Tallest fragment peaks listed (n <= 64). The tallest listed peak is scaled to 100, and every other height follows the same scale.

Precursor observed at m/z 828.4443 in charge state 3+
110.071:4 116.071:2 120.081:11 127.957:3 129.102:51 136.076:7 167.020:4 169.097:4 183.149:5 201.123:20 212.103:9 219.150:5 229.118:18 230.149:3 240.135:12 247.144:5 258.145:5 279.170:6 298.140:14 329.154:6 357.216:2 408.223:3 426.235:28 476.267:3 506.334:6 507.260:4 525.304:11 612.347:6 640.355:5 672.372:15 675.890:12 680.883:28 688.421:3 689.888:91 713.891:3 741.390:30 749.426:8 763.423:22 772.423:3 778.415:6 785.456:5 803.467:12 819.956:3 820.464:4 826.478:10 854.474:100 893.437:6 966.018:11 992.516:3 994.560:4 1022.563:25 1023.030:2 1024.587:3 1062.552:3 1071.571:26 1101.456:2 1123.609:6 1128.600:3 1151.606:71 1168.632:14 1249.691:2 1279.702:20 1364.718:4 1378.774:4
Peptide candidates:
1) DIIPNPQERTLTLVDTGIGMTKA | 0.90
Modifications: none; Chemical formula: C107H183N29O36S; Calculated monoisotopic mass: 2482.3101 Da; Mass error: +0.4 ppm; Explained intensity: 12%; Bonds covered: 8 of 22; Source protein: Heat shock protein HSP 90-beta (HSP90AB1, P08238); Residues: 74-96
Interpreted peaks:
a2: 201.123
b2: 229.118
y5: 507.260
b7: 778.415
y9: 893.437
y18^2+: 966.018
y10: 992.516
y19^2+: 1023.030
y20-H2O^2+: 1062.552
y20^2+: 1071.571

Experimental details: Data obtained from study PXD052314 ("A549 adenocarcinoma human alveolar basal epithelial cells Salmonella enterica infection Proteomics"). Organisms in this study: Escherichia coli and Homo sapiens. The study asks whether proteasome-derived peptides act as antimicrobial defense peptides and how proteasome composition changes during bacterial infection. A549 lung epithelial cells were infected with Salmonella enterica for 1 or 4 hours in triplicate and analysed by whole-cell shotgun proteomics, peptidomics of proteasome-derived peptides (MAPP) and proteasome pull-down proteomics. No protease step here; the peptides were measured undigested. Precursors were fragmented using HCD; instrument: Orbitrap Exploris 480.